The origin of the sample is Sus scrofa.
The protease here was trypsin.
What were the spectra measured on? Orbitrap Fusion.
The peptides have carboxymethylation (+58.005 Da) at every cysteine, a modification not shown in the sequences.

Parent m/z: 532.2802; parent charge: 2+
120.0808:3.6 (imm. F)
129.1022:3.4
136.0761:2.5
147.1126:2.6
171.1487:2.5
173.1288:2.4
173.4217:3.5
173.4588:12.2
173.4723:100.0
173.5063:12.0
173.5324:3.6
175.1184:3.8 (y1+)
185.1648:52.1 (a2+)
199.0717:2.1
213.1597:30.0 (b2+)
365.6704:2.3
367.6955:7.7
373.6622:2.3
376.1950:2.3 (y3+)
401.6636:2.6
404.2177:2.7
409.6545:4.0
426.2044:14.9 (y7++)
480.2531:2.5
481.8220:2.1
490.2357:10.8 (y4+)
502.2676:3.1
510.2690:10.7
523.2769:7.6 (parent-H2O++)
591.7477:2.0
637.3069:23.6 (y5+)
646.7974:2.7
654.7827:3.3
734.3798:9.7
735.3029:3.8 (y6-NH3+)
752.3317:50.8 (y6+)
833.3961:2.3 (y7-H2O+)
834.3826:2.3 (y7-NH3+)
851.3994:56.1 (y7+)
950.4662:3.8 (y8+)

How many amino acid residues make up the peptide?
The peptide has 9 residues.

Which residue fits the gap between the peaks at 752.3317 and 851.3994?
It works out to 99.0677, which fits valine (V) (residue mass 99.0684).

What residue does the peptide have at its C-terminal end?
Arginine, written R.

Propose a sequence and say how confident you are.
LVVN(+0.98)FNSNR
Conf.: 99%